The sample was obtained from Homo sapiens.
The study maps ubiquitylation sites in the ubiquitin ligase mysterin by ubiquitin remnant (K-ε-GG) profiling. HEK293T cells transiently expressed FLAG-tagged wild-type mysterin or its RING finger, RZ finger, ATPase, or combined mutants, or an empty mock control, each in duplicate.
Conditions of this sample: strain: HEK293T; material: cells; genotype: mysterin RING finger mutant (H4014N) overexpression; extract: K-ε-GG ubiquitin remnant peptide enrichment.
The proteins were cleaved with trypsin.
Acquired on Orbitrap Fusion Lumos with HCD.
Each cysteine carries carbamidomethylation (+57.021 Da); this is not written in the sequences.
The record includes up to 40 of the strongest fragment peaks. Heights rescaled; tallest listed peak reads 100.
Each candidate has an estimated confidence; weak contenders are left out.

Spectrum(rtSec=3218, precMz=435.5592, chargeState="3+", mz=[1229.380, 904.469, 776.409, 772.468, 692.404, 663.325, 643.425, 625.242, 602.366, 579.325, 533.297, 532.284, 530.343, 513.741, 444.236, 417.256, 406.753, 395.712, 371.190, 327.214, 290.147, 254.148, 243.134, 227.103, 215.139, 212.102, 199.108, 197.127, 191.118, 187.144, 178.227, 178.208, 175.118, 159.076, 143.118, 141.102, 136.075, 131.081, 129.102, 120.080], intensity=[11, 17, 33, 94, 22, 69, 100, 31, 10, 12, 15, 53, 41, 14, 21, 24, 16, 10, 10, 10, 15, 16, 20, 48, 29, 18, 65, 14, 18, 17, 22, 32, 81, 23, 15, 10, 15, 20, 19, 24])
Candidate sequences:
1. GTLEQIMK(+114.04)DR [near certain, 99%]
Mods: a diglycine remnant of ubiquitin on K8
Formula: C53H93N17O19S
Theoretical neutral mass: 1303.6554 Da
Precursor error: +0.3 ppm
Explained intensity: 30%
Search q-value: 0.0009
Residues whose order the peaks leave open: G1-T2, L3-E4
Ions assigned: a2 (131.081), b2 (159.076), y1 (175.118), b3-H2O (254.148), y2 (290.147), int(LEQ) (371.190), y3 (532.284), y4 (663.325), y5 (776.409), y6 (904.469)